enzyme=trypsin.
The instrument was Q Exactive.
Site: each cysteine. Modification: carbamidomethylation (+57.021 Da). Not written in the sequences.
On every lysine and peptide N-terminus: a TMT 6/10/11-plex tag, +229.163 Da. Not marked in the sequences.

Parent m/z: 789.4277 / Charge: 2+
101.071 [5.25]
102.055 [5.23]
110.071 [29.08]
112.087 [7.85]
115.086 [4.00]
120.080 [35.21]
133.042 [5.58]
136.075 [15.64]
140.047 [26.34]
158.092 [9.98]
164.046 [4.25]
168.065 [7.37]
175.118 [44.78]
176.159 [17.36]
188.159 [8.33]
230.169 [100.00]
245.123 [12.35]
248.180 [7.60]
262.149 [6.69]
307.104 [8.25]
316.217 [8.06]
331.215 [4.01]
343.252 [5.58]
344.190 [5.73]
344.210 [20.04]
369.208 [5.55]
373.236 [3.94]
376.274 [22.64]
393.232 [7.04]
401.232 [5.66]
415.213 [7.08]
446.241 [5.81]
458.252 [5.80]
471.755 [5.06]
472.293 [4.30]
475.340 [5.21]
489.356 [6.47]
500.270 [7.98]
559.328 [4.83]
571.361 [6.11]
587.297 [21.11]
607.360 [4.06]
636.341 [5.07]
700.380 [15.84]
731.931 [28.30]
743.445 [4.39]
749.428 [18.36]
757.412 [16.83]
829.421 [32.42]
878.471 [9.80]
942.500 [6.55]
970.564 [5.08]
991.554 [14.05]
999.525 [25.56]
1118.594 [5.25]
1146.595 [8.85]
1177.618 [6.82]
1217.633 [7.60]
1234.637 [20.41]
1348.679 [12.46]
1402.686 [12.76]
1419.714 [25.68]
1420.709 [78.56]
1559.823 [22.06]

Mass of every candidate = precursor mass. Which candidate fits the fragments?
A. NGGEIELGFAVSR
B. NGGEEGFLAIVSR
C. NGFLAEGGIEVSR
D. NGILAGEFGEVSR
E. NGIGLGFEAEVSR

A - NGGEIELGFAVSR. For the b and y ions, the match counts are 18 for A, 10 for B, 7 for C, 7 for D and 7 for E.

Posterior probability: 99%
What each peak is: [(175.12, "y1"), (262.15, "y2"), (636.34, "y6"), (749.43, "y7"), (878.47, "y8"), (991.55, "y9"), (1177.62, "y11"), (1234.64, "y12"), (344.21, "b1"), (401.23, "b2"), (458.25, "b3"), (587.30, "b4"), (700.38, "b5"), (829.42, "b6"), (942.50, "b7"), (999.53, "b8"), (1146.60, "b9"), (1217.63, "b10"), (158.09, "y1-17"), (245.12, "y2-17"), (344.19, "y3-17"), (316.22, "a1"), (373.24, "a2"), (1118.59, "a9"), (102.06, "imm. E"), (112.09, "imm. R-17"), (120.08, "imm. F"), (230.17, "tag ion")]